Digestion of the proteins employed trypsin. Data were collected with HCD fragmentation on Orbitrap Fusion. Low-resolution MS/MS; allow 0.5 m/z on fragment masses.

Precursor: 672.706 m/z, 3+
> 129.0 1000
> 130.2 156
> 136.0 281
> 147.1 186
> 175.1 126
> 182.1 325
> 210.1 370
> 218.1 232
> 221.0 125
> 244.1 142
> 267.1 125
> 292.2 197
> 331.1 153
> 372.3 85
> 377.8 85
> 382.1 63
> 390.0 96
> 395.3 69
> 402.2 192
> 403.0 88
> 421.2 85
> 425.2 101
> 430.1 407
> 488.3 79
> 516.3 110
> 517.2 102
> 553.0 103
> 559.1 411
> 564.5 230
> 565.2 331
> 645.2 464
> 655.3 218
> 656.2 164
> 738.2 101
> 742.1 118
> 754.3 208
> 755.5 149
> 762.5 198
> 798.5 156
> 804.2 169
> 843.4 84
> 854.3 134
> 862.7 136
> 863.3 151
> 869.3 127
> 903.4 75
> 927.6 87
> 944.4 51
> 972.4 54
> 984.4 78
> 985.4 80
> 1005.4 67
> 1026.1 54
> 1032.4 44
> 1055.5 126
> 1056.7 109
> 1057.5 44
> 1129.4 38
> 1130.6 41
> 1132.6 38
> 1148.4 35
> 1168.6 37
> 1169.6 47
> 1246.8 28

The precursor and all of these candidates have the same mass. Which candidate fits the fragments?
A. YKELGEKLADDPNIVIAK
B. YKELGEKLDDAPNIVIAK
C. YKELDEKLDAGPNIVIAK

The answer is YKELGEKLADDPNIVIAK, option A. Matched b and y ions by option: 19 for A, 15 for B and 13 for C.

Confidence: secure
Fragment ions:
147.1  y1
218.1  y2
331.1  y3
430.1  y4
754.3  y7
869.3  y8
984.4  y9
1055.5  y10
1168.6  y11
742.1  y14(2+)
798.5  y15(2+)
863.3  y16(2+)
292.2  b2
421.2  b3
1032.4  b9
843.4  b15(2+)
129.0  y1-H2O
516.3  b4-H2O
944.4  b8-NH3
1129.4  b10-H2O
1130.6  b10-NH3
565.2  b10-H2O(2+)
136.0  Y immonium